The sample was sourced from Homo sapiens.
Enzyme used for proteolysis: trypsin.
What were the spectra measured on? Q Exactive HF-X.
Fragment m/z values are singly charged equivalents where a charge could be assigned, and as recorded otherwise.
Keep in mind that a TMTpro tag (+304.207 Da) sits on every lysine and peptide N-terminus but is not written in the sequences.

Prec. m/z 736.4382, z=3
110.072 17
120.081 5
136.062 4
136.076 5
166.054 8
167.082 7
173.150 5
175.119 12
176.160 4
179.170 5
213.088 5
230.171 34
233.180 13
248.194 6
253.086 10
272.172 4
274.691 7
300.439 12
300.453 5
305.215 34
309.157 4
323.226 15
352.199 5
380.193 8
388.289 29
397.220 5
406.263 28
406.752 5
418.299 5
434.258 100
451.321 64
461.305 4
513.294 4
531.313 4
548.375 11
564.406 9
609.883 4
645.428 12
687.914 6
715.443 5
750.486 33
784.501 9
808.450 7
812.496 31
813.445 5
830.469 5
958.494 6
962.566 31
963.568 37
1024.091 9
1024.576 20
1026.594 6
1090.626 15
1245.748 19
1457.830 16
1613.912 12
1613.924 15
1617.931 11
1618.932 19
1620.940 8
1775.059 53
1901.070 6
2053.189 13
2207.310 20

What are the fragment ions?
451.321 (y1) | 564.406 (y2) | 750.486 (y3) | 962.566 (y5) | 434.258 (b1) | 531.313 (b2) | 813.445 (b5) | 1245.748 (b6) | 1457.830 (b8) | 406.263 (a1) | 2207.310 (p) | 309.157 (PPN internal) | 380.193 (PPNA internal) | 715.443 (PNAK internal) | 812.496 (PPNAK internal) | 305.215 (tag ion) | 963.568 (y5 iso1)

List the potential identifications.
* EPPNAKPDWLK [firm]

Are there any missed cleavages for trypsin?
Zero.

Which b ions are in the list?
b1, b2, b5, b6 and b8.